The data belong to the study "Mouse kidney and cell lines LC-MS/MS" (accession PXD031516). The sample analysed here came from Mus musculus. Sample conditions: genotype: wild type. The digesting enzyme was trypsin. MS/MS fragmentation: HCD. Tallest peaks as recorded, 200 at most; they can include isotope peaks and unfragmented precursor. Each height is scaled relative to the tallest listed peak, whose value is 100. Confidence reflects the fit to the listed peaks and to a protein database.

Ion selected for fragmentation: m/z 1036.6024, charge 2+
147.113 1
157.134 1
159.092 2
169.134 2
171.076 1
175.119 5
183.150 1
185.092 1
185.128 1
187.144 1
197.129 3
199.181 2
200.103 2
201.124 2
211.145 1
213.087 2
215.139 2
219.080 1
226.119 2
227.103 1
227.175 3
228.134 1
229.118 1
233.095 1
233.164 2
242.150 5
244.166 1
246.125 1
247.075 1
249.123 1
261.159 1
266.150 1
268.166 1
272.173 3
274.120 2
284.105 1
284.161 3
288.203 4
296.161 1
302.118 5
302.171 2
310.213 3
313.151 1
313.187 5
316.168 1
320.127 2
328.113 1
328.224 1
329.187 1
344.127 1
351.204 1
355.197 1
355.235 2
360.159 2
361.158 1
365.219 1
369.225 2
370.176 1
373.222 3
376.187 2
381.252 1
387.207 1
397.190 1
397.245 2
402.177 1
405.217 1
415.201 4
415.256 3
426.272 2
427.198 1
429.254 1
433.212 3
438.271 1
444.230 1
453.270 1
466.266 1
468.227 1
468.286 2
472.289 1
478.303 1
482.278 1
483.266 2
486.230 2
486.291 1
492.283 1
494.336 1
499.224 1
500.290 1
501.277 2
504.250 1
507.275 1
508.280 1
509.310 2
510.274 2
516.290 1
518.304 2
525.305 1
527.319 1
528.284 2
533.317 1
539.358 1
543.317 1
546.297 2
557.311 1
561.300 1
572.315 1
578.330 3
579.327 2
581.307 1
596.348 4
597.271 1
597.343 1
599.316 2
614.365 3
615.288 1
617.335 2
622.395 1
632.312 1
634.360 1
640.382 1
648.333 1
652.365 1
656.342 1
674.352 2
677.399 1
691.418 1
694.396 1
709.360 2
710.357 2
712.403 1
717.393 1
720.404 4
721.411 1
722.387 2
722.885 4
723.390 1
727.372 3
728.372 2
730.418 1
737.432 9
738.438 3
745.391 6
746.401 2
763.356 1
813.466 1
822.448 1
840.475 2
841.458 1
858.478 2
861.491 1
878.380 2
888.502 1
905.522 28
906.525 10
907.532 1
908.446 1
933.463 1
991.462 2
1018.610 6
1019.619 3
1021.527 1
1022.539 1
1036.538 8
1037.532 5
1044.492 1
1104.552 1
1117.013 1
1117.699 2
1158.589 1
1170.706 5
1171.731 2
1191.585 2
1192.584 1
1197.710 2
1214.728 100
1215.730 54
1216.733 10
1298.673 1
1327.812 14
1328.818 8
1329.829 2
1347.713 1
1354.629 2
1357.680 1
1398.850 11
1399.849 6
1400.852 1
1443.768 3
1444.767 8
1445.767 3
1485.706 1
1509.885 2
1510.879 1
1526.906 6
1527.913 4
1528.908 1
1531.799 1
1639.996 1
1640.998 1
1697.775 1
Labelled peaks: 157.134: int AL-CO; 169.134: int PV-CO; 175.119: y1; 183.150: int LP-CO; 185.128: int AL; 187.144: int TL-CO; 197.129: int PV; 199.181: int LL-CO; 200.103: int QA; 201.124: int VT; 211.145: int LP; 215.139: int TL; 219.080: b2; 227.175: int LL; 242.150: int LQ; 266.150: int PAP; 268.166: int PAV; 272.173: y2; 284.161: int STL-H2O; 302.118: b3-H2O; 302.171: int STL; 310.213: int LPV; 313.187: int LQA; 320.127: b3; 328.224: int TLL; 355.235: int LLQ; 365.219: int PPAV; 373.222: y3; 381.252: int ALPV; 405.217: a4; 415.201: b4-H2O; 415.256: int STLL; 426.272: int LLQA; 433.212: b4; 466.266: int PPAVT; 472.289: y4; 478.303: int PVLPA; 518.304: a5; 528.284: b5-H2O; 546.297: b5; 640.382: y6; 656.342: b6-H2O; 674.352: b6; 691.418: y14-NH3^2+; 717.393: a7; 720.404: y7-NH3; 721.411: y7-NH3 isotope; 737.432: y7; 738.438: y7 isotope; 745.391: b7; 746.401: b7 isotope; 841.458: b8-NH3; 858.478: b8; 888.502: y9-NH3; 905.522: y9; 906.525: y9 isotope; 907.532: y9 2nd isotope; 1018.610: y10; 1019.619: y10 isotope; 1197.710: y12-NH3; 1214.728: y12; 1215.730: y12 isotope; 1216.733: y12 2nd isotope; 1327.812: y13; 1328.818: y13 isotope; 1329.829: y13 2nd isotope; 1398.850: y14; 1399.849: y14 isotope; 1400.852: y14 2nd isotope; 1509.885: y15-NH3; 1510.879: y15-NH3 isotope; 1526.906: y15; 1527.913: y15 isotope; 1528.908: y15 2nd isotope; 1639.996: y16; 1640.998: y16 isotope
Hits:
- MSTLLQALPVLPAPPAVTPR [0.99]
Modifications: none; Matched intensity: 67%; Bond coverage: 15 of 19; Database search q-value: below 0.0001; Species: Mus musculus; Observed mass: 2071.190 Da; Order not shown by the fragments: M1-S2, P9-V10, P12-A13, P15-A16